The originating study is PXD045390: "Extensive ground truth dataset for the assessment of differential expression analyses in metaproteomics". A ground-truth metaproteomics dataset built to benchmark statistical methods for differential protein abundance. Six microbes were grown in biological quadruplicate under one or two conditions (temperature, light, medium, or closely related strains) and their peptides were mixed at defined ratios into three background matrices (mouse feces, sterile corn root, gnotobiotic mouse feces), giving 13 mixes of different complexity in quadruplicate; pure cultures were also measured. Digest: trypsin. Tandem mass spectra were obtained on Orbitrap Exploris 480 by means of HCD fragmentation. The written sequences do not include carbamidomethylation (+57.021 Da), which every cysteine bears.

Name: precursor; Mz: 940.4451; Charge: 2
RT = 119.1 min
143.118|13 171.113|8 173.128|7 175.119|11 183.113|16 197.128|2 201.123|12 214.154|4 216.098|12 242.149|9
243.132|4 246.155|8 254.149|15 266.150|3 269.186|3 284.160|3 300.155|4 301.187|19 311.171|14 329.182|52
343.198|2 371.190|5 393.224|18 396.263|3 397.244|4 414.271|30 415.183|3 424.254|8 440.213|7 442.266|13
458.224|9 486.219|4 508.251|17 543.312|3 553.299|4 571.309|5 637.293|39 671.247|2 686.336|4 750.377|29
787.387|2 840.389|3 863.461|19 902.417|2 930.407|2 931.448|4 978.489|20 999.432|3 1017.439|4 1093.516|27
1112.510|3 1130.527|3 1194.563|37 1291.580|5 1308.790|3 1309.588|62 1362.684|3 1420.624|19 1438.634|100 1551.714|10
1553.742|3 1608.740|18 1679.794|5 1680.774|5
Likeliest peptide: LSAGIEDTDDLIEDFAR (confidence 99%)
Modified residues: none | Calculated mass: 1878.8847 Da | Mass error: -4.8 ppm | Intensity explained: 91% | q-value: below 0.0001 | Order not shown by the fragments: L1-S2
Fragment matches:
mz,ion
143.12,int GI-CO
171.11,int GI
173.13,a2
175.12,y1
183.11,b2-H2O
201.12,b2
216.10,int SAG
242.15,int AGI
243.13,int IE
246.16,y2
254.15,b3-H2O
300.16,int GIE
301.19,a4
311.17,b4-H2O
329.18,b4
371.19,int AGIE
393.22,y3
414.27,a5
415.18,int GIED
424.25,b5-H2O
442.27,b5
508.25,y4
543.31,a6
553.30,b6-H2O
571.31,b6
637.29,y5
686.34,b7
750.38,y6
787.39,b8
840.39,y15++
863.46,y7
902.42,b9
931.45,precursor-H2O++
978.49,y8
999.43,b10-H2O
1017.44,b10
1093.52,y9
1112.51,b11-H2O
1130.53,b11
1194.56,y10
1291.58,y11-H2O
1309.59,y11
1420.62,y12-H2O
1438.63,y12
1551.71,y13
1608.74,y14